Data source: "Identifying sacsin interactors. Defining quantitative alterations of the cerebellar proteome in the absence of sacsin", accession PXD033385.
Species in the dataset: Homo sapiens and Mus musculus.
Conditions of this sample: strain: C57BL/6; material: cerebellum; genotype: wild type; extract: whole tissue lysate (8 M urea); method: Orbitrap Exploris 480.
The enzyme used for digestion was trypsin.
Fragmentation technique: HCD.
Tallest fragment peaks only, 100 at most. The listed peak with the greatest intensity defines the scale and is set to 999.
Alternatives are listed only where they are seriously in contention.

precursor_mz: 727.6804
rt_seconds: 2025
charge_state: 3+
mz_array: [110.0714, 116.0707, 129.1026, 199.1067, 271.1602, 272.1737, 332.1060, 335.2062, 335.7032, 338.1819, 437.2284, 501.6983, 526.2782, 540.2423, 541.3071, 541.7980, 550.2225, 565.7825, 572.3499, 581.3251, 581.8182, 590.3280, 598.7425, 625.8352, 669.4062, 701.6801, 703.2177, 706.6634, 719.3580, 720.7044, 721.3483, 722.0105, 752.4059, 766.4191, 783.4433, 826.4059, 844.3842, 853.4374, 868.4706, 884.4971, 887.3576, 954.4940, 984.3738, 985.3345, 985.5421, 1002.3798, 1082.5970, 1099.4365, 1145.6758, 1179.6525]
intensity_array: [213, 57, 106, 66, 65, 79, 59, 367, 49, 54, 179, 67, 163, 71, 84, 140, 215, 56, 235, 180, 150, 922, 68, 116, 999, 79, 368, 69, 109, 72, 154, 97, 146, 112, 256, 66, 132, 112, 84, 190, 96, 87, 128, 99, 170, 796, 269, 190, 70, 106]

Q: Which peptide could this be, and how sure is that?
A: WLHCMTDDPPTTNPPTARK
How sure: very strong, 99%

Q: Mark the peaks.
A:
| m/z | ion |
|---|---|
| 110.0714 | immonium H |
| 129.1026 | y1-H2O |
| 199.1067 | internal PT |
| 272.1737 | a2 |
| 335.2062 | y6(2+) |
| 437.2284 | b3 |
| 501.6983 | b8(2+) |
| 540.2423 | b4 |
| 541.7980 | y10(2+) |
| 550.2225 | b9(2+) |
| 572.3499 | y5 |
| 581.3251 | y11-H2O(2+) |
| 581.8182 | y11-NH3(2+) |
| 590.3280 | y11(2+) |
| 598.7425 | b10(2+) |
| 669.4062 | y6 |
| 722.0105 | p-NH3(3+) |
| 766.4191 | y7-NH3 |
| 783.4433 | y7 |
| 884.4971 | y8 |
| 887.3576 | b7 |
| 984.3738 | b8-H2O |
| 985.5421 | y9 |
| 1002.3798 | b8 |
| 1082.5970 | y10 |
| 1099.4365 | b9 |
| 1179.6525 | y11 |

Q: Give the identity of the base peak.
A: You are looking at y6 at m/z 669.4062, which corresponds to the last 6 residues (PPTARK), charge 1+.

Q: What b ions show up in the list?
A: b3, b4, b7, b8, b9 and b10.